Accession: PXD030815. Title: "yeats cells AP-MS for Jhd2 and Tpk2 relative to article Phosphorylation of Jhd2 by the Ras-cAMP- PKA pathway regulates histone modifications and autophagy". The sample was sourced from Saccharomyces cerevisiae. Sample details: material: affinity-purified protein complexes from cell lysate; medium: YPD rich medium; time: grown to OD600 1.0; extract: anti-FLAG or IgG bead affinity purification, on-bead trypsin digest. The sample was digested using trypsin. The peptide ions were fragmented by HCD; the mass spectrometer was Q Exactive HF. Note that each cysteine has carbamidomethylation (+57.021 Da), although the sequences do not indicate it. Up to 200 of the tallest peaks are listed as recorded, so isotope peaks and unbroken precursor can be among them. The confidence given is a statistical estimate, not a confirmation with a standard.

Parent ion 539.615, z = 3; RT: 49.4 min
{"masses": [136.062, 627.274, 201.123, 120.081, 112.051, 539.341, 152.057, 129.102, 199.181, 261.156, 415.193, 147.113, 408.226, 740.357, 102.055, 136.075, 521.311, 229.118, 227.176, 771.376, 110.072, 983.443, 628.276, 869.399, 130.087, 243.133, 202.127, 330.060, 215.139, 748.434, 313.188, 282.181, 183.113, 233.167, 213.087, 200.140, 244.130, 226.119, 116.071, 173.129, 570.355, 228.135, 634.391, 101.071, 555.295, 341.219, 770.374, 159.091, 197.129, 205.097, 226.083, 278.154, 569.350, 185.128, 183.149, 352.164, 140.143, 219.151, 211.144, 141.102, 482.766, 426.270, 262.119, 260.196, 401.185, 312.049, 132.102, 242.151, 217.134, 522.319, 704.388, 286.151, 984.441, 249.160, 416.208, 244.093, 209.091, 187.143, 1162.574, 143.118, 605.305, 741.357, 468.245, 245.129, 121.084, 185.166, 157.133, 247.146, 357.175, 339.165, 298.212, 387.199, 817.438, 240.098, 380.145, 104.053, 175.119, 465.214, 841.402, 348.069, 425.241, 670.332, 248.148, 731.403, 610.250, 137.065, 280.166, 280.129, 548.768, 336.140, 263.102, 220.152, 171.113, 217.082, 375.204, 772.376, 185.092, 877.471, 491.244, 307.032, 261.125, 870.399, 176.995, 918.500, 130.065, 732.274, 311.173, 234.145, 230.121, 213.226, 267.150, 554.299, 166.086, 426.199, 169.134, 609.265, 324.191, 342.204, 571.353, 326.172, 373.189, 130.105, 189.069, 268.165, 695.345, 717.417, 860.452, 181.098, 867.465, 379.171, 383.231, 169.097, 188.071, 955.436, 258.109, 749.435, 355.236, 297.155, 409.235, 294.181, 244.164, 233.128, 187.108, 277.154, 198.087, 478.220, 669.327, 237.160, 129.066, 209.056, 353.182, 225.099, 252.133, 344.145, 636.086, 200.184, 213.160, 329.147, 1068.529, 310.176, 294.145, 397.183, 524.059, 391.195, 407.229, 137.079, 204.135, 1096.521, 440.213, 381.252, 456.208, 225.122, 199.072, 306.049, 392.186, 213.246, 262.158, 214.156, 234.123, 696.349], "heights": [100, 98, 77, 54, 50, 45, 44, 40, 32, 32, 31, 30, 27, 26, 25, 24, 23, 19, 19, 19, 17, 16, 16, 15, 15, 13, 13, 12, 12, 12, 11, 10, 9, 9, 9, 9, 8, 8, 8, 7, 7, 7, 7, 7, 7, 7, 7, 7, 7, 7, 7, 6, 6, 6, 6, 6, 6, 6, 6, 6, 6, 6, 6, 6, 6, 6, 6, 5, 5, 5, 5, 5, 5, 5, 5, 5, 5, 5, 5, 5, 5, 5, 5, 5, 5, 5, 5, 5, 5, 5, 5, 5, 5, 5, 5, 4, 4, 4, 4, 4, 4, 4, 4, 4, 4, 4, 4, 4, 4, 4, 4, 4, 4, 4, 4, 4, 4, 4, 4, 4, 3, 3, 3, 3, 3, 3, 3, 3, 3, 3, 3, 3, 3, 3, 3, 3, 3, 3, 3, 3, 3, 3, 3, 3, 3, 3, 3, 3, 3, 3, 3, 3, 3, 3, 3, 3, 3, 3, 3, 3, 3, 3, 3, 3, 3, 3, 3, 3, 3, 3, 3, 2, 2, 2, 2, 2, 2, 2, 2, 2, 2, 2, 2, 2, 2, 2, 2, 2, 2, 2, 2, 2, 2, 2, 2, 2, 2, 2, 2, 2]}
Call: REEPDLENLLFNK
Estimated confidence: 0.99
PTMs: none
Elemental formula: C71H113N19O24
Theoretical neutral mass: 1615.8206 Da
Organism: Saccharomyces cerevisiae
Precursor neutral mass: 1615.823 Da
Specificity: one end was not made by the enzyme
Marked peaks: E immonium = 102.055; F immonium = 120.081; F immonium 13C = 121.084; y1-H2O = 129.102; y1-NH3 = 130.087; y1-H2O 13C = 130.105; y1 = 147.113; y2-NH3 = 244.130; y2 = 261.156; y2 13C = 262.158; b2 = 286.151; internal-PDL = 326.172; internal-LEN-H2O = 339.165; internal-NLL = 341.219; internal-LEN = 357.175; internal-LFN = 375.204; a3 = 387.199; y3-NH3 = 391.195; b3-H2O = 397.183; y3 = 408.226; b3 = 415.193; b7-H2O++ = 426.199; y4 = 521.311; y4 13C = 522.319; b9++ = 548.768; b10++ = 605.305; b5-H2O = 609.265; b5-NH3 = 610.250; b5 = 627.274; b5 13C = 628.276; y5 = 634.391; b11-NH3++ = 670.332; y6-NH3 = 731.403; b6 = 740.357; b6 13C = 741.357; y6 = 748.434; y6 13C = 749.435; a7 = 841.402; y7-NH3 = 860.452; b7 = 869.399; b7 13C = 870.399; y7 = 877.471; b8 = 983.443; b8 13C = 984.441; a9 = 1068.529; b9 = 1096.521